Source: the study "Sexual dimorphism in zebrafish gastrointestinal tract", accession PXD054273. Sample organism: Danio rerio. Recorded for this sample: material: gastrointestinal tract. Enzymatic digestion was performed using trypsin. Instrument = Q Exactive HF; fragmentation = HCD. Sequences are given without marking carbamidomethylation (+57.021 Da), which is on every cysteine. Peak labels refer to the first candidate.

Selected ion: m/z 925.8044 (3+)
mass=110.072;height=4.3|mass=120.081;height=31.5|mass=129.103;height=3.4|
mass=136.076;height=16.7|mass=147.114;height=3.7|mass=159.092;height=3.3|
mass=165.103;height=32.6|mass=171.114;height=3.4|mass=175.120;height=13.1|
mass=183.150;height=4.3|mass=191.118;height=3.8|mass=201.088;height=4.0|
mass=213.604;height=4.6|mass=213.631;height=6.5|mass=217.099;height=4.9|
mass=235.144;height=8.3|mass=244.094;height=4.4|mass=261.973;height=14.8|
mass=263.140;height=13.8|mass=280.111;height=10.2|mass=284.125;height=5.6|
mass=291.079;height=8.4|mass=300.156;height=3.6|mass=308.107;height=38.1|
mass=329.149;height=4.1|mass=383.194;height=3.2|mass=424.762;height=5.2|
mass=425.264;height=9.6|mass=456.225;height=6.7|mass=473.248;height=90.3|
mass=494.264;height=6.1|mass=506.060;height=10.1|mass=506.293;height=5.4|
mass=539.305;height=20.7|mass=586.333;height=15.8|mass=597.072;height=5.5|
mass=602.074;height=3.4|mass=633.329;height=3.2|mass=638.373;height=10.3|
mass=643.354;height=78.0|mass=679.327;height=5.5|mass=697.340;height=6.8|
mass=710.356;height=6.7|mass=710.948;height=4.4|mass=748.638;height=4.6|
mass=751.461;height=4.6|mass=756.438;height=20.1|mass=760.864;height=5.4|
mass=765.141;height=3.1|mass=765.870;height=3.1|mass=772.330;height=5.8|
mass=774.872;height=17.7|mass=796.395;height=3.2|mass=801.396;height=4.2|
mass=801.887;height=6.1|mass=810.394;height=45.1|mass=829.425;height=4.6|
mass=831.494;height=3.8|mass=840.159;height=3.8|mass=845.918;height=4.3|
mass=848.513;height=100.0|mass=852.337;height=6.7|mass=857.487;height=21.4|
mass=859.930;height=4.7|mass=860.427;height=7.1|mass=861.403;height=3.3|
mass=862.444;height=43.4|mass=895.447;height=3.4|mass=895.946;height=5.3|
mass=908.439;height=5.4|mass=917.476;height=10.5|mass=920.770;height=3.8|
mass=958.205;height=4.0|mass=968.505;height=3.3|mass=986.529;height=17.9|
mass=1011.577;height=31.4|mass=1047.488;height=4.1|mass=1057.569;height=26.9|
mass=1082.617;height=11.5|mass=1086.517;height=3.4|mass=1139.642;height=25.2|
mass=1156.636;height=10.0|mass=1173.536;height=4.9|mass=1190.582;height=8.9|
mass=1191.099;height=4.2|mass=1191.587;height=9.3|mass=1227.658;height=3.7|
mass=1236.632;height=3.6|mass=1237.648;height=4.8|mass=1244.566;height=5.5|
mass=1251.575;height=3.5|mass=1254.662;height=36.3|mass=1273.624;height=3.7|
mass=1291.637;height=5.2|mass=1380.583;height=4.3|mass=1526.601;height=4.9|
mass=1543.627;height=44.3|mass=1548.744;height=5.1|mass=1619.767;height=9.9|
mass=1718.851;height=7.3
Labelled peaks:
y_1 +R 175.12
y_4 +PSN 473.25
y_5 +I 586.33
y_6 +G 643.35
y_7 +L 756.44
y_8 +T 857.49
y_9 +E 986.53
y_10 +A 1057.57
y_11 +V 1156.64
b_2 +VY 263.14
b_7 829.43
b_10 +PTY 1190.58
b_11 +T 1291.64
b_12²⁺ +Q 710.36
b_13 +E 1548.74
b_13²⁺ 774.87
b_14 +A 1619.77
b_14²⁺ 810.39
b_15 +V 1718.85
b_15²⁺ 859.93
b_16²⁺ +A 895.45
y_4-NH3 456.23
b_11-H2O 1273.62
b_13-H2O²⁺ 765.87
b_14-H2O²⁺ 801.40
b_14-NH3²⁺ 801.89
a_2 235.14
int. AV 171.11
int. EA 201.09
int. EAV 300.16
int. QEA 329.15
immonium H 110.07
immonium Y 136.08
b_15²⁺ M+1 860.43
b_16²⁺ M+1 895.95
b_10 M+1 1191.59
Call: VYLSTQHPTYTQEAVAETLGIPSNR
Certainty: 0.99
Lower-ranked matches: none
PTMs: none | Explained intensity: 43% | Backbone bonds with an ion: 15 of 24 | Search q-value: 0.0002 | Observed mass: 2774.391 Da | Stretches of unproven order: V1-Y2, L3-H7, P8-Y10, P22-N24